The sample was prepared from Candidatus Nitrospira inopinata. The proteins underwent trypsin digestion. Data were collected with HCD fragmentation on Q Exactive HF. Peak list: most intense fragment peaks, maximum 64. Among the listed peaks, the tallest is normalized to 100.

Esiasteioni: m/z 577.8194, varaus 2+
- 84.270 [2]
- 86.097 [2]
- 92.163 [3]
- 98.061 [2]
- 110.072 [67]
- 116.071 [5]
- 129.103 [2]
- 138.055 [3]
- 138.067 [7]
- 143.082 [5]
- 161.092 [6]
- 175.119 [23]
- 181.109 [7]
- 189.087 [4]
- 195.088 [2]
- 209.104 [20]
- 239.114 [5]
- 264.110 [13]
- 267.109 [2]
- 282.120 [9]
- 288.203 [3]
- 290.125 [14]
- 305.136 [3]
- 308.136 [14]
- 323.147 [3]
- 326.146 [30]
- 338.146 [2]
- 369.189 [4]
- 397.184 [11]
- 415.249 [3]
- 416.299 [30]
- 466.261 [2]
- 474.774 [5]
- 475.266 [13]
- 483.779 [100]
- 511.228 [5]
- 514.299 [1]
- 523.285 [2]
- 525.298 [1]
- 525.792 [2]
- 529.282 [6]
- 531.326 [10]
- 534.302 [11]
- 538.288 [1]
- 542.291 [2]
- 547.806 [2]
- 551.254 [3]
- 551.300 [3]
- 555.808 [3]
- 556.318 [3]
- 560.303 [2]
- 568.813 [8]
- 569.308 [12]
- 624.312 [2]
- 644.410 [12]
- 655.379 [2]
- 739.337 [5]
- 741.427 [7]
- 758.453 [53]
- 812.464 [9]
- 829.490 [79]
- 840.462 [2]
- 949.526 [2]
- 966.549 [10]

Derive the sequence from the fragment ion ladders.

Precursor record: m/z 577.8194 | charge 2+ | neutral mass 1153.624 Da.

Series: y; read from: C-terminus; start: water plus a proton (19.018):
y1 175.119: +156.101 = R
y2 288.203: +113.084 = L/I
y3 416.299: +128.096 = K
y4 531.326: +115.027 = D
y5 644.410: +113.084 = L/I
y6 758.453: +114.043 = N
y7 829.490: +71.037 = A
y8 966.549: +137.059 = H
Final y -> MH+: 188.08 = maybe S + T; order not shown

b series | from N-terminus | start H+ (1.007):
b2 189.087: +188.080 = maybe G + M, or S + T; order not shown
b3 326.146: +137.059 = H
b4 397.184: +71.038 = A
b5 511.228: +114.044 = N
b6 624.312: +113.084 = L/I
b7 739.337: +115.025 = D
Subtract the last b ion from the whole peptide (MH+, less water): 397.28 = an unassigned stretch

What the steps support is (188.080 Da)HANLDKLR; they leave the rest open. Any L could be I.

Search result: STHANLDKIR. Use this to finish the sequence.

ST weighs 188.080, for the gap of 188.080.
Calculated mass 1153.620 Da; observed 1153.624 Da.

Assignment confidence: 99%
Ion assignments: {"86.097": "L/I immonium", "110.072": "H immonium", "161.092": "a2", "175.119": "y1", "181.109": "HA-CO internal", "189.087": "b2", "209.104": "HA internal", "239.114": "TH internal", "288.203": "y2", "308.136": "b3-H2O", "323.147": "HAN internal", "326.146": "b3", "369.189": "a4", "397.184": "b4", "415.249": "y7^2+", "416.299": "y3", "474.774": "y8-H2O^2+", "475.266": "y8-NH3^2+", "483.779": "y8^2+", "511.228": "b5", "514.299": "y4-NH3", "525.298": "y9-H2O^2+", "525.792": "y9-NH3^2+", "531.326": "y4", "534.302": "y9^2+", "568.813": "precursor-H2O^2+", "569.308": "precursor-NH3^2+", "624.312": "b6", "644.410": "y5", "739.337": "b7", "741.427": "y6-NH3", "758.453": "y6", "812.464": "y7-NH3", "829.490": "y7", "949.526": "y8-NH3", "966.549": "y8"}